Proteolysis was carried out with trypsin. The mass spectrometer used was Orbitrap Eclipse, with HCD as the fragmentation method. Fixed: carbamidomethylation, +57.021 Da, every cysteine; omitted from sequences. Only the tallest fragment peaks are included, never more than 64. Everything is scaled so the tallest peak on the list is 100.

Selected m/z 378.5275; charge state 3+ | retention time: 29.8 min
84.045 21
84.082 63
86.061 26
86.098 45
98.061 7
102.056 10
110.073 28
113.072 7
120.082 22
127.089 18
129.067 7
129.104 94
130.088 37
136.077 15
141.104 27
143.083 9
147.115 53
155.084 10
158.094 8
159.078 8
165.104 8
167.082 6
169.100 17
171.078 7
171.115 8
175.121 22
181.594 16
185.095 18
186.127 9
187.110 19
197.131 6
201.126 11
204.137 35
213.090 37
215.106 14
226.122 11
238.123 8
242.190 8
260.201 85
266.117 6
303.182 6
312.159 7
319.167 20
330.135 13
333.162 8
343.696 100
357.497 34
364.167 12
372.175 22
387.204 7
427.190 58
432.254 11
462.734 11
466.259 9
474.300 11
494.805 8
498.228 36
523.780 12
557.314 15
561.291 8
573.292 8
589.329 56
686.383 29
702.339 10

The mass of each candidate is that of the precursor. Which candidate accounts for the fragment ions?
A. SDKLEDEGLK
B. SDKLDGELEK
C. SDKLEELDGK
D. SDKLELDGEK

C, SDKLEELDGK.

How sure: 99%
Annotation: 84.045 immonium E-H2O; 84.082 immonium K-NH3; 86.098 immonium L/I; 102.056 immonium E; 129.104 y1-H2O; 130.088 y1-NH3; 147.115 y1; 186.127 y2-H2O; 187.110 y2-NH3; 204.137 y2; 319.167 y3; 432.254 y4; 466.259 y8++; 523.780 y9++; 561.291 y5; 573.292 b5; 702.339 b6